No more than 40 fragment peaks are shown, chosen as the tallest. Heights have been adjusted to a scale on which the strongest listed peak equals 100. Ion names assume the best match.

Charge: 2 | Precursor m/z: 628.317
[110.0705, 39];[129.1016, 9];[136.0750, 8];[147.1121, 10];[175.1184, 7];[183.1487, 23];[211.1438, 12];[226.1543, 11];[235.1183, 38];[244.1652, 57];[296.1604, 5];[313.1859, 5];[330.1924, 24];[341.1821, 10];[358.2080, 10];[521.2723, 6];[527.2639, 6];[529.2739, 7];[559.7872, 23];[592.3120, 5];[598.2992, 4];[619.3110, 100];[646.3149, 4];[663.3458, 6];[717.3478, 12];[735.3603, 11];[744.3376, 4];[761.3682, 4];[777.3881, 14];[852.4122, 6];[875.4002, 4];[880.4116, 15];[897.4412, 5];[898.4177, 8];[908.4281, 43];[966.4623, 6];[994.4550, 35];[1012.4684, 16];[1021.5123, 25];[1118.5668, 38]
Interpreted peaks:
| m/z | ion |
|---|---|
| 147.1121 | y1 |
| 244.1652 | y2 |
| 358.2080 | y3 |
| 521.2723 | y4 |
| 592.3120 | y5 |
| 663.3458 | y6 |
| 777.3881 | y7 |
| 908.4281 | y8 |
| 1021.5123 | y9 |
| 1118.5668 | y10 |
| 559.7872 | y10^2 |
| 235.1183 | b2 |
| 735.3603 | b7 |
| 898.4177 | b8 |
| 1012.4684 | b9 |
| 129.1016 | y1-H2O |
| 226.1543 | y2-H2O |
| 341.1821 | y3-NH3 |
| 330.1924 | b3-H2O |
| 646.3149 | b6-H2O |
| 717.3478 | b7-H2O |
| 880.4116 | b8-H2O |
| 994.4550 | b9-H2O |
| 619.3110 | precursor-H2O^2 |
| 183.1487 | PI-CO internal |
| 211.1438 | PI internal |
| 527.2639 | PIMNA internal |
| 598.2992 | PIMNAA internal |
| 110.0705 | imm H |
| 136.0750 | imm Y |
Leading candidate: HPIMNAAYNPK [confident]
Modifications: none
Molecular formula: C56H86N16O15S
Cleavages seen: 10 of 10
Species: Toxoplasma gondii
Observed mass: 1254.619 Da
Residues the ladder does not order: none

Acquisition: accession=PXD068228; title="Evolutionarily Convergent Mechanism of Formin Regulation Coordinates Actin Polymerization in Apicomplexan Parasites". Derived from Toxoplasma gondii ME49. Conditions of this sample: strain: ME49; extract: in-gel tryptic digest. Digestion protease: trypsin. Source instrument: Orbitrap Eclipse.